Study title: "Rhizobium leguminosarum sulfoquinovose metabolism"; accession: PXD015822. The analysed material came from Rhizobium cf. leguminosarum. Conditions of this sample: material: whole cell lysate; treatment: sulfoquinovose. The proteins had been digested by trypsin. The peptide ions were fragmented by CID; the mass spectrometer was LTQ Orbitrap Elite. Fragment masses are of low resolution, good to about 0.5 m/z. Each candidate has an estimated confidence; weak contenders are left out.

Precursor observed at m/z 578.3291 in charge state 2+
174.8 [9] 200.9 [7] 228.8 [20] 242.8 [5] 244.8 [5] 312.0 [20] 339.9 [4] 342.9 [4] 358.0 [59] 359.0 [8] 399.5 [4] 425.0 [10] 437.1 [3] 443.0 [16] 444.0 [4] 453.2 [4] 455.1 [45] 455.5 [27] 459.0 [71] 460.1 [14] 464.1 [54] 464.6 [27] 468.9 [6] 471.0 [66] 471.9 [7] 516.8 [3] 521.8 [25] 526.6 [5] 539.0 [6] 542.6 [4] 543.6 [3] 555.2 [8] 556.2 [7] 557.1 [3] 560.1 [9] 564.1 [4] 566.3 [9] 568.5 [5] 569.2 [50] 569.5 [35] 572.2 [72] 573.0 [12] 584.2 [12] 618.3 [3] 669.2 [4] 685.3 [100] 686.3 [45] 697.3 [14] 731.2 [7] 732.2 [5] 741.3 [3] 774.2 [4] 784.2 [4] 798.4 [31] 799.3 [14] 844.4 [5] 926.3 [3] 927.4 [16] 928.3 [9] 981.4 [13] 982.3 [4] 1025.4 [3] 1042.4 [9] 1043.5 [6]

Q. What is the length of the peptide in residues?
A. A total of 9 residues.

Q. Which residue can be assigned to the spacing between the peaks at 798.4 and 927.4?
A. The observed gap, 129.0, agrees with the residue mass of glutamate (E), 129.0.

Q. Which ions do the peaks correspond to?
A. y1 (174.8) | y2 (312.0) | y3 (459.0) | y4 (572.2) | y5 (685.3) | y6 (798.4) | y7 (927.4) | y7(2+) (464.1) | y8 (1042.4) | y8(2+) (521.8) | b2 (228.8) | b3 (358.0) | b4 (471.0) | b5 (584.2) | b6 (697.3) | b7 (844.4) | b8 (981.4) | y4-NH3 (555.2) | y8-NH3 (1025.4) | b3-H2O (339.9) | b4-H2O (453.2) | a2 (200.9) | a6 (669.2) | precursor-H2O(2+) (569.2) | b3 13C (359.0) | y3 13C (460.1) | b4 13C (471.9) | y4 13C (573.0) | y5 13C (686.3) | y6 13C (799.3) | y7 13C (928.3) | b8 13C (982.3) | y8 13C (1043.5)

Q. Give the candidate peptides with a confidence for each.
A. IDEIILFHR - firm, 99%